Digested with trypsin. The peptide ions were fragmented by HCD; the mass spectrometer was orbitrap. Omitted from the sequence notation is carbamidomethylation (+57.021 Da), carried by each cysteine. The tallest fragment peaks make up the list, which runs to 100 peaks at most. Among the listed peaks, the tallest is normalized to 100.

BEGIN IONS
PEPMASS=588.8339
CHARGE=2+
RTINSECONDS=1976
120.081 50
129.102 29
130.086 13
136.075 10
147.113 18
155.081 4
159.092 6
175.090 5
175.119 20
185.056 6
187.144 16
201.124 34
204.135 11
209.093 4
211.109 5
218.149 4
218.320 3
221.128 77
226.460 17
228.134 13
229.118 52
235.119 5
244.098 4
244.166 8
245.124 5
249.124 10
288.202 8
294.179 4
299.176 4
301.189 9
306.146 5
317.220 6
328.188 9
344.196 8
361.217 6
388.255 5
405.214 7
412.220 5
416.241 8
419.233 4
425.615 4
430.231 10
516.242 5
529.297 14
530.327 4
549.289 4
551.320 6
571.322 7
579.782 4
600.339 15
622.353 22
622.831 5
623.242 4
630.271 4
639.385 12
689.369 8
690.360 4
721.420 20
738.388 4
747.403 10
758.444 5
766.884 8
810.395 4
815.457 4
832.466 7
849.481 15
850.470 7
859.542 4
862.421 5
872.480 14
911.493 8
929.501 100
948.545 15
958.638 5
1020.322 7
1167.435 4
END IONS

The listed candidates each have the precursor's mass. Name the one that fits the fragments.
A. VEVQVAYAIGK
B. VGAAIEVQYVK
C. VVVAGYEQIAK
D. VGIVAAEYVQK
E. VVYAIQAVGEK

A
The b and y ions that match come to 12 for A, 3 for B, 2 for C, 1 for D and 2 for E.

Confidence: very high
Fragment assignments: 129.102 is y_1-H2O; 130.086 is y_1-NH3; 136.075 is Y immonium; 147.113 is y_1; 201.124 is a_2; 204.135 is y_2; 211.109 is b_2-H2O; 229.118 is b_2; 306.146 is internal AYA; 317.220 is y_3; 328.188 is b_3; 361.217 is y_7++; 388.255 is y_4; 405.214 is internal VAYA; 551.320 is y_5; 622.353 is y_6; 721.420 is y_7; 832.466 is y_8-NH3; 849.481 is y_8; 948.545 is y_9